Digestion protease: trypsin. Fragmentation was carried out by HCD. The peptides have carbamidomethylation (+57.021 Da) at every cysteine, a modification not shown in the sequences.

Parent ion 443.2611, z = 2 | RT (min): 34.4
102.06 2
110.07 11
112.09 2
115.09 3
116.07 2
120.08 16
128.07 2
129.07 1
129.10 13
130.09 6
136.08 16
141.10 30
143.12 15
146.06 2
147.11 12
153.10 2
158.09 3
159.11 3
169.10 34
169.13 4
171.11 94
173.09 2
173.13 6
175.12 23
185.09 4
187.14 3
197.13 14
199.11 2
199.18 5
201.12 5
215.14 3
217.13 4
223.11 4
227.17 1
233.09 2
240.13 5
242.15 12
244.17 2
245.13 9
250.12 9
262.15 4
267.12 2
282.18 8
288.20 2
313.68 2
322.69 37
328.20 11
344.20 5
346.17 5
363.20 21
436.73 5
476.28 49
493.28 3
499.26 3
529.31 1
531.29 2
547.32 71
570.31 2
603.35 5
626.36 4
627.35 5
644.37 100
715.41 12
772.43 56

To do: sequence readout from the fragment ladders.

Neutral precursor mass: 884.508 Da, from m/z 443.2611 at charge 2+.

From the C-terminus, the y series, with water plus one proton (19.018) as its origin:
y1 175.12: +156.10 = R
y2 262.15: +87.03 = S
y3 363.20: +101.05 = T
y4 476.28: +113.08 = L/I
y5 547.32: +71.04 = A
y6 644.37: +97.05 = P
y7 715.41: +71.04 = A
y8 772.43: +57.02 = G
Last y -> MH+ (whole peptide): 113.08 = L/I

For the b series, read from the N-terminus and start from a proton (1.007):
b2 171.11: +170.10 = a mass that would fit A + V, or G + L/I
b3 242.15: +71.04 = A

Spectrum assigned to LGAPALTSR (calc. 884.508 Da). The masses do not tell L from I, so that choice is not read from the ladders.

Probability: 99%
Interpreted peaks: y1 +R = 175.12; y2 +S = 262.15; y3 +T = 363.20; y4 +L = 476.28; y5 +A = 547.32; y6 +P = 644.37; y6^2+ = 322.69; y7 +A = 715.41; y8 +G = 772.43; b2 +LG = 171.11; b3 +A = 242.15; y1-NH3 = 158.09; y3-NH3 = 346.17; y5-H2O = 529.31; y6-H2O = 626.36; y6-NH3 = 627.35; y6-H2O^2+ = 313.68; b2-H2O = 153.10; a2 = 143.12; internal GA = 129.07; internal AP-CO = 141.10; internal AP = 169.10; internal LT-CO = 187.14; internal LT-H2O = 197.13; internal LT = 215.14; internal APA = 240.13; internal PAL = 282.18; imm. R-NH3 = 112.09